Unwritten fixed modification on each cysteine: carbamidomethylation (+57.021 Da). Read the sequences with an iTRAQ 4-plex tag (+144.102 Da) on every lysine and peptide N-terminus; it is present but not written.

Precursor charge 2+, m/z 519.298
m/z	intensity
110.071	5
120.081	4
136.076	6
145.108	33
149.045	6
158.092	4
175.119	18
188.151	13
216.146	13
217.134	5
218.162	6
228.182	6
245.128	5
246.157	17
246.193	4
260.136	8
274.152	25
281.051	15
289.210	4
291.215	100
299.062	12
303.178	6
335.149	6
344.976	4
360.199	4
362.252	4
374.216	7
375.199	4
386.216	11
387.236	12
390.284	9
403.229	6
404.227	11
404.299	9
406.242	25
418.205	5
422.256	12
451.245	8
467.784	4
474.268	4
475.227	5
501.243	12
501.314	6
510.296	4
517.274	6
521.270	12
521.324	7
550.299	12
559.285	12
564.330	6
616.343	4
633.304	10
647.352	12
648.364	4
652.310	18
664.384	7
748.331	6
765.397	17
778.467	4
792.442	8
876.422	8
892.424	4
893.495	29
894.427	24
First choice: DTGVMVK, fairly high
PTMs: only the fixed ones; Theoretical neutral mass: 1036.5831 Da; Matched intensity: 25%; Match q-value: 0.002; Protein match: Polyribonucleotide nucleotidyltransferase 1, mitochondrial (Pnpt1, Q8K1R3); Residues: 691-697; Protein's organism: Mus musculus
Labelled peaks:
- y1+, 291.215
- whole tag, 145.108
- y2+, 390.284
- b1+, 260.136
- y3+, 521.324
- b4+, 517.274
- b3+, 418.205
- y6+, 778.467
- p-H2O++, 510.296

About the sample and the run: Sample origin: Mus musculus. The protease here was trypsin. Analysis was carried out on Q Exactive.